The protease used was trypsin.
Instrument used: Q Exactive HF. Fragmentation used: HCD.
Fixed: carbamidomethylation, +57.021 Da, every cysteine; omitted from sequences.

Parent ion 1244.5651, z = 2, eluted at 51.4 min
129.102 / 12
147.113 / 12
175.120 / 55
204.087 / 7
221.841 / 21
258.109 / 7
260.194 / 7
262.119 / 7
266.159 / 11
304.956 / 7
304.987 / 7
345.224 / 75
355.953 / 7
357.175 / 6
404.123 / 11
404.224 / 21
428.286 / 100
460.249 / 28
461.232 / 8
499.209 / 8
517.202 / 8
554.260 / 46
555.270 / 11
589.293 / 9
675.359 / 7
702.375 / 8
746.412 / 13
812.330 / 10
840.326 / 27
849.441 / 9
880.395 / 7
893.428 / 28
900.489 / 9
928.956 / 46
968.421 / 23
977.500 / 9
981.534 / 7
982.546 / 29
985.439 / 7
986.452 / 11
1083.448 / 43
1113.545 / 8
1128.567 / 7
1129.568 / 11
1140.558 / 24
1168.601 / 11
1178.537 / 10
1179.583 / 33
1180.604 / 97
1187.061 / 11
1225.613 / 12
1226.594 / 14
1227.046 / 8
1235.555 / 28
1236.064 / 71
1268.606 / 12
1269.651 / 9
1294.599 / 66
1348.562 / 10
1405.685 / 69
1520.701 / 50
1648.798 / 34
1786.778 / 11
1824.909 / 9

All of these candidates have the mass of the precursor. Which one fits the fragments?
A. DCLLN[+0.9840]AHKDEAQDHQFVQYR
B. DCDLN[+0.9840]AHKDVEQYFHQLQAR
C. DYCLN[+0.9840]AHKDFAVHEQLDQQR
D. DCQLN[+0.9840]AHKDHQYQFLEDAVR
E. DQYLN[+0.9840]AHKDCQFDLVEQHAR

Best fit: D

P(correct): 0.99
Peak assignments: 175.120 -> y1+ +R, 345.224 -> y3+ +AV, 460.249 -> y4+ +D, 589.293 -> y5+ +E, 702.375 -> y6+ +L, 849.441 -> y7+ +F, 977.500 -> y8+ +Q, 1140.558 -> y9+ +Y, 1268.606 -> y10+ +Q, 1405.685 -> y11+ +H, 1520.701 -> y12+ +D, 1648.798 -> y13+ +K, 893.428 -> y14++ +H, 928.956 -> y15++ +A, 986.452 -> y16++ +N[+0.9840], 1187.061 -> y19++ +CQL, 404.123 -> b3+ +DCQ, 517.202 -> b4+ +L, 840.326 -> b7+ +N[+0.9840]AH, 968.421 -> b8+ +K, 1083.448 -> b9+ +D, 1348.562 -> b11+ +HQ, 1786.778 -> b14+ +YQF, 1178.537 -> y19-NH3++, 812.330 -> a7+, 1235.555 -> prec-H2O++, 1236.064 -> prec-NH3++, 266.159 -> int HK, 357.175 -> int QLN[+0.9840]